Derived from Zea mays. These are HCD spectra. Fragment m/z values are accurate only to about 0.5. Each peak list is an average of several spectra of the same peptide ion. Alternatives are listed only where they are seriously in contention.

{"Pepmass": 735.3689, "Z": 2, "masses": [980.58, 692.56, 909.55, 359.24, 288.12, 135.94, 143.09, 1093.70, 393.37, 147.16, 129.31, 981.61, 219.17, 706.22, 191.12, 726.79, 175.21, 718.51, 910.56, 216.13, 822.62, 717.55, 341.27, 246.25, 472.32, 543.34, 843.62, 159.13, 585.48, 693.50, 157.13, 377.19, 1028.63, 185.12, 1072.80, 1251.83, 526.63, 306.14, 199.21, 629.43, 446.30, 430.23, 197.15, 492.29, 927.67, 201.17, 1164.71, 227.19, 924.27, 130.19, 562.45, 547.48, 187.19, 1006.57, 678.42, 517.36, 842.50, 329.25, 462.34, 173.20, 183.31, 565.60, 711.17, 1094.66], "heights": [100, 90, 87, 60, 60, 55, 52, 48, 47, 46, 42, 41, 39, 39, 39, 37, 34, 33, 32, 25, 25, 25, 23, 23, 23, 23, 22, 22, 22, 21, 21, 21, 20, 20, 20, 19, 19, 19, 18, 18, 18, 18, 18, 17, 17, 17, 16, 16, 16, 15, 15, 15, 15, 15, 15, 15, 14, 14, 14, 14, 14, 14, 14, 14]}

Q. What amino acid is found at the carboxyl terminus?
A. Lysine, K.

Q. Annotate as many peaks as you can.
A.
  980.58 y9
  909.55 y8
  359.24 b4-H2O
  288.12 b3-H2O
  1093.70 y10
  393.37 y3
  147.16 y1
  981.61 y9 13C
  219.17 b2
  191.12 a2
  726.79 p-H2O²⁺
  910.56 y8 13C
  822.62 y7
  246.25 y2
  472.32 b5-H2O
  543.34 b6-H2O
  693.50 y6
  377.19 b4
  1251.83 y12
  306.14 b3
  492.29 y4
  201.17 b2-H2O
  1164.71 y11
  547.48 y10²⁺
  462.34 a5
  1094.66 y10 13C

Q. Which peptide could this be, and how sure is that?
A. SMSALASESNVFVK (99%)

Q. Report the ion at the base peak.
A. m/z 980.58 represents y9, namely the last 9 residues (ASESNVFVK), charge 1+.

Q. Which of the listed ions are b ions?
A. b2, b3 and b4.